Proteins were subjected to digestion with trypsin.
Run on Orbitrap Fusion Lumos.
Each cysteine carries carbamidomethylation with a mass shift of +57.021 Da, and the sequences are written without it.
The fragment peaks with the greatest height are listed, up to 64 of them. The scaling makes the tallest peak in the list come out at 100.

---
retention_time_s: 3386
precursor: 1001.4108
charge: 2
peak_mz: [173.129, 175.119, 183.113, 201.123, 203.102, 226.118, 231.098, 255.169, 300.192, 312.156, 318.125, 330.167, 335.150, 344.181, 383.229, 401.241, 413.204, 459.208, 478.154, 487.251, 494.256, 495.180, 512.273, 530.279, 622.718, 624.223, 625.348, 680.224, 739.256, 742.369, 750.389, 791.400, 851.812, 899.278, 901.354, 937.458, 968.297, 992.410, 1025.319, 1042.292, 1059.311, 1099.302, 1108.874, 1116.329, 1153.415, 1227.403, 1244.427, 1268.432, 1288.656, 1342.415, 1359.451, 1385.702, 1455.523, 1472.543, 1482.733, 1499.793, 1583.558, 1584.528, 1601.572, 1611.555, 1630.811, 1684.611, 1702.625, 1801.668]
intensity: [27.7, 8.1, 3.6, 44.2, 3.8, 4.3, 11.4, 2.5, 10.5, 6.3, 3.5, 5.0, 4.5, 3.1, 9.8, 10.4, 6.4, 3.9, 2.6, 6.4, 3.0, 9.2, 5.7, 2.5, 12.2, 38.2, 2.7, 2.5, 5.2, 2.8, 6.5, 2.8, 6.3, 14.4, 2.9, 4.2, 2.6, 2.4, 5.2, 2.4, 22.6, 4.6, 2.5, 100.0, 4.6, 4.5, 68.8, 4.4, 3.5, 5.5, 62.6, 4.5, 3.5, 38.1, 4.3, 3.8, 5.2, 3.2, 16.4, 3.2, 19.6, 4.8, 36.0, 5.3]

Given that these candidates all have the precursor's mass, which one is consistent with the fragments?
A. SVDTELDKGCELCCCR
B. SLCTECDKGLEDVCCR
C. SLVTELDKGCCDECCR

Result: C, SLVTELDKGCCDECCR. How many b and y ions match? 3 for A, 6 for B and 22 for C.

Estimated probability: 99%
Annotated peaks:
173.129  a2
175.119  y1
183.113  b2-H2O
201.123  b2
203.102  internal TE-CO
231.098  internal TE
300.192  b3
312.156  internal VTE-H2O
318.125  y2-NH3
330.167  internal VTE
335.150  y2
344.181  internal TEL
383.229  b4-H2O
401.241  b4
459.208  internal TELD
478.154  y3-NH3
495.180  y3
512.273  b5-H2O
530.279  b5
622.718  y9(2+)
624.223  y4
625.348  b6-H2O
680.224  y10(2+)
739.256  y5
851.812  y13(2+)
899.278  y6
901.354  y14(2+)
992.410  p-H2O(2+)
1042.292  y7-NH3
1059.311  y7
1099.302  y8-NH3
1116.329  y8
1227.403  y9-NH3
1244.427  y9
1342.415  y10-NH3
1359.451  y10
1455.523  y11-NH3
1472.543  y11
1583.558  y12-H2O
1601.572  y12
1684.611  y13-H2O
1702.625  y13
1801.668  y14